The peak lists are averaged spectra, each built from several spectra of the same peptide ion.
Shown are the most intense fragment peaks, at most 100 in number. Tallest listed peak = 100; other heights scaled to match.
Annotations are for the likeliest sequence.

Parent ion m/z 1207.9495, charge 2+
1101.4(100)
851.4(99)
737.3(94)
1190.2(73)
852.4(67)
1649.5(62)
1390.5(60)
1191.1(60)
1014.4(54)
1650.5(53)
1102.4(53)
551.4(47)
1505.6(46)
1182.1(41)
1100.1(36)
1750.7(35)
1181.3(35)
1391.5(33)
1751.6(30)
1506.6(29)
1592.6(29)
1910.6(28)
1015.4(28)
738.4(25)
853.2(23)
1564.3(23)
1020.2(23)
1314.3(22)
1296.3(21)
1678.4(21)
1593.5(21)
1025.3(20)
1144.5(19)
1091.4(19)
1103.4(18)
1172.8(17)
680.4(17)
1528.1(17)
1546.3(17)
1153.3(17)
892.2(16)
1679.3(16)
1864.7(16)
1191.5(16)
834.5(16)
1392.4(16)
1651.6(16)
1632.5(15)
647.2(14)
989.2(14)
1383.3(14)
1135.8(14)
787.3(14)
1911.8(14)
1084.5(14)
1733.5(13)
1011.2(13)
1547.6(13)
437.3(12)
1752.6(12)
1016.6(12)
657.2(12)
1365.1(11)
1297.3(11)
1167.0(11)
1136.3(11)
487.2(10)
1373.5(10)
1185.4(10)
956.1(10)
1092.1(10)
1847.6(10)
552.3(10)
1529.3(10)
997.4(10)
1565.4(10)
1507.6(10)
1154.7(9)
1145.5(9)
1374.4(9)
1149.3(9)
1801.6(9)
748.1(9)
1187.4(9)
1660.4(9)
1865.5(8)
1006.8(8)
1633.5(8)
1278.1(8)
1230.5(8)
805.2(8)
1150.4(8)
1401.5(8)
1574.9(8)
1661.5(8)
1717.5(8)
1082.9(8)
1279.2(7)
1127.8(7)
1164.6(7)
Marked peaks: 437.3 [y3 +VYR] | 551.4 [y4 +N] | 680.4 [y5 +E] | 737.3 [y6 +G] | 851.4 [y7 +N] | 1014.4 [y8 +Y] | 1101.4 [y9 +S] | 1230.5 [y10 +E] | 1390.5 [y11 +C[Carbamidomethyl]] | 1505.6 [y12 +D] | 1592.6 [y13 +S] | 1649.5 [y14 +G] | 1750.7 [y15 +T] | 1910.6 [y16 +C[Carbamidomethyl]] | 956.1 [y16++] | 1100.1 [y18++ +C[Carbamidomethyl]Q] | 1025.3 [b9] | 1185.4 [b10 +C[Carbamidomethyl]] | 1314.3 [b11 +E] | 1401.5 [b12 +S] | 1564.3 [b13 +Y] | 1678.4 [b14 +N] | 1864.7 [b16 +GE] | 1084.5 [y9-NH3] | 1632.5 [y14-NH3] | 487.2 [b4-H2O] | 647.2 [b5-H2O] | 748.1 [b6-H2O] | 805.2 [b7-H2O] | 892.2 [b8-H2O] | 1296.3 [b11-H2O] | 1383.3 [b12-H2O] | 1546.3 [b13-H2O] | 1660.4 [b14-H2O] | 1717.5 [b15-H2O] | 1847.6 [b16-NH3] | 997.4 [y8-NH3 or a9] | 552.3 [y4 iso1] | 738.4 [y6 iso1] | 852.4 [y7 iso1] | 1015.4 [y8 iso1] | 1102.4 [y9 iso1] | 1391.5 [y11 iso1] | 1506.6 [y12 iso1] | 1565.4 [b13 iso1] | 1593.5 [y13 iso1] | 1633.5 [y14-NH3 iso1] | 1650.5 [y14 iso1] | 1679.3 [b14 iso1] | 1751.6 [y15 iso1] | 1865.5 [b16 iso1]
Match: ESC[Carbamidomethyl]QC[Carbamidomethyl]TGSDC[Carbamidomethyl]ESYNGENVYR - confident
Mods: carbamidomethylation on C3, carbamidomethylation on C5 and carbamidomethylation on C10 | Explained intensity: 65% | Cleavages seen: 15 of 19

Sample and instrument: The sample was obtained from Rattus norvegicus. Fragmentation technique: CID. Fragments were measured at unit resolution, so match them within 0.5 m/z.